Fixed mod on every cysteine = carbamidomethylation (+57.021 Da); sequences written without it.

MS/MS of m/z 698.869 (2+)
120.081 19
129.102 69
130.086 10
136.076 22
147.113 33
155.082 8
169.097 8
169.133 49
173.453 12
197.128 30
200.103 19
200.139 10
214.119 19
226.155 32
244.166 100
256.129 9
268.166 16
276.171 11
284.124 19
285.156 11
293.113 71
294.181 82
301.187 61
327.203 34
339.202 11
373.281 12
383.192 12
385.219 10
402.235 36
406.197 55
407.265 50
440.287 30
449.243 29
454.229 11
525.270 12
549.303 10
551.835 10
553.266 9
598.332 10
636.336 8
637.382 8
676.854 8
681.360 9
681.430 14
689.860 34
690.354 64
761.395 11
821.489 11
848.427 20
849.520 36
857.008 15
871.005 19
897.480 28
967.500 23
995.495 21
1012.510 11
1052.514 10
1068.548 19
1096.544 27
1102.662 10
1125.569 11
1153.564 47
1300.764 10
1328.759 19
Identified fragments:
* 120.081 = F immonium
* 129.102 = y1-18
* 130.086 = y1-17
* 136.076 = Y immonium
* 147.113 = y1
* 226.155 = y2-18
* 244.166 = y2
* 256.129 = internal TGP
* 301.187 = y3
* 385.219 = b3
* 402.235 = y4
* 549.303 = y5
* 598.332 = b5
* 636.336 = y6
* 689.860 = precursor-18^2
* 690.354 = precursor-17^2
* 761.395 = b6
* 848.427 = b7
* 967.500 = a8
* 995.495 = b8
* 1012.510 = y9
* 1068.548 = a9
* 1096.544 = b9
* 1125.569 = a10
* 1153.564 = b10
Likeliest peptide: RVEVNYSFTGPK
Probability correct: 0.90
Modifications: none
Theoretical neutral mass: 1395.7147 Da
Backbone bonds with an ion: 8 of 11
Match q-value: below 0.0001
Order taken from the database: R1-E3, V4-N5

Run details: Organisms in this study: Sulfurospirillum multivorans and Sulfurospirillum cavolei NBRC 109482. Sample details: material: cells; extract: crude extract, short SDS gel cleanup. Digestion enzyme: trypsin. Which instrument and fragmentation? Orbitrap Fusion and HCD.